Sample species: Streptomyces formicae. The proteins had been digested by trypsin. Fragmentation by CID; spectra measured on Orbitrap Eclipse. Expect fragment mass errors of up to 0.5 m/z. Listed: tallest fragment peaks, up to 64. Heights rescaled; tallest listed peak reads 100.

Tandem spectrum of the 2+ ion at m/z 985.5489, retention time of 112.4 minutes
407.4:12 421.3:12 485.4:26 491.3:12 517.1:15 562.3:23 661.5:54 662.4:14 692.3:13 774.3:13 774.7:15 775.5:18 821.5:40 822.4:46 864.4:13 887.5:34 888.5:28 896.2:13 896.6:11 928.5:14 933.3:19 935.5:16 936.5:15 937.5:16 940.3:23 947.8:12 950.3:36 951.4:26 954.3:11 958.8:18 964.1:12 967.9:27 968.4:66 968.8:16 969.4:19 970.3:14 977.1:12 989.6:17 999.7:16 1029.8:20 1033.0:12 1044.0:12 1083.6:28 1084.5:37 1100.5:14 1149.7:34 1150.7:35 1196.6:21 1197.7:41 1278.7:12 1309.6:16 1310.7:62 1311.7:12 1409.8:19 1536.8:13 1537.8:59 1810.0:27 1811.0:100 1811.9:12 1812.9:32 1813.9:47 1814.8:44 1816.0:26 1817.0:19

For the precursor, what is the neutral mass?
1969.083 Da [(m/z − 1.00728) × 2].

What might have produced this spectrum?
{"[TMTpro]-EGAVLIFDEVITGFR": 0.99}

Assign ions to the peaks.
692.3 is y6, 821.5 is y7, 936.5 is y8, 1083.6 is y9, 1196.6 is y10, 1309.6 is y11, 1536.8 is y14, 491.3 is b2, 562.3 is b3, 661.5 is b4, 887.5 is b6, 1149.7 is b8, 1278.7 is b9, 662.4 is b4 isotope

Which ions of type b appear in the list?
b2, b3, b4, b6, b8 and b9.

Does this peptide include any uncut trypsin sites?
Zero missed sites.

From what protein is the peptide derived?
glutamate-1-semialdehyde 2,1-aminomutase (KY5_4566, A0A291QDM9), residues 221 to 235.

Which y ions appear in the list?
y6, y7, y8, y9, y10, y11 and y14.